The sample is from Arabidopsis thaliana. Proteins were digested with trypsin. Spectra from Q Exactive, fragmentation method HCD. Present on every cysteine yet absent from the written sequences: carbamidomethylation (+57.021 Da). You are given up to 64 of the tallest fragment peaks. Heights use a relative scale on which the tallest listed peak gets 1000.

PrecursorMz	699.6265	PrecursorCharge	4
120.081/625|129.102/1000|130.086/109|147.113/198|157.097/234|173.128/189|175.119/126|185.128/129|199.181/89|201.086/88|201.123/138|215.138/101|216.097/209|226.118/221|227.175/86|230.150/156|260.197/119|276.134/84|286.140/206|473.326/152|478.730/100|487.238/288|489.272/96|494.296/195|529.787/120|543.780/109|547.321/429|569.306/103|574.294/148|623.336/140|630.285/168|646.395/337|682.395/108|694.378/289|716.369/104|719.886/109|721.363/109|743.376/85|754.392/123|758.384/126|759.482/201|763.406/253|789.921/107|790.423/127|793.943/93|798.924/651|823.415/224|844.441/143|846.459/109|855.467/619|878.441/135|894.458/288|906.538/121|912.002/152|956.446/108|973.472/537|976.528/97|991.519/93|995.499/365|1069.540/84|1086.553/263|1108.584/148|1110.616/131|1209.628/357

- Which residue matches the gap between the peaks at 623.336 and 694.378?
  Peak-to-peak difference 71.042; matches alanine (A), residue mass 71.037.

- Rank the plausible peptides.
  TNKPQFQEIIASTKTLTAEAESFLK
Reliability: near certain, 99%

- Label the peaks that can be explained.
  * 129.102 = y1-H2O
* 798.924 = y15²⁺
* 120.081 = F immonium
* 855.467 = y16²⁺
* 973.472 = b8
* 995.499 = y9
* 1209.628 = y11
* 694.378 = y6
* 487.238 = b8²⁺
* 894.458 = y8
* 1086.553 = b9
* 763.406 = y14²⁺
* 823.415 = y7
* 226.118 = internal PQ
* 216.097 = b2
* 147.113 = y1
* 494.296 = y4
* 630.285 = internal PQFQE
* 230.150 = internal TK
* 912.002 = y17²⁺
* 1108.584 = y10
* 623.336 = y5
* 185.128 = internal IA
* 790.423 = y15-H2O²⁺ iso1
* 754.392 = y14-H2O²⁺
* 260.197 = y2
* 130.086 = y1-NH3
* 719.886 = y13²⁺
* 721.363 = b13-NH3²⁺
* 543.780 = b9²⁺
* 846.459 = y16-H2O²⁺
* 956.446 = b8-NH3
* 789.921 = y15-H2O²⁺
* 716.369 = b6
* 569.306 = b5
* 215.138 = internal TL
* 478.730 = b8-NH3²⁺
* 976.528 = y18²⁺
* 199.181 = internal II-CO
* 201.086 = internal AE
* 227.175 = internal II
* 276.134 = internal QF
* 1069.540 = b9-NH3

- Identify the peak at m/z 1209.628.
  The peak at m/z 1209.628 is the ion y11, which here means the last 11 residues (TLTAEAESFLK), charge 1+.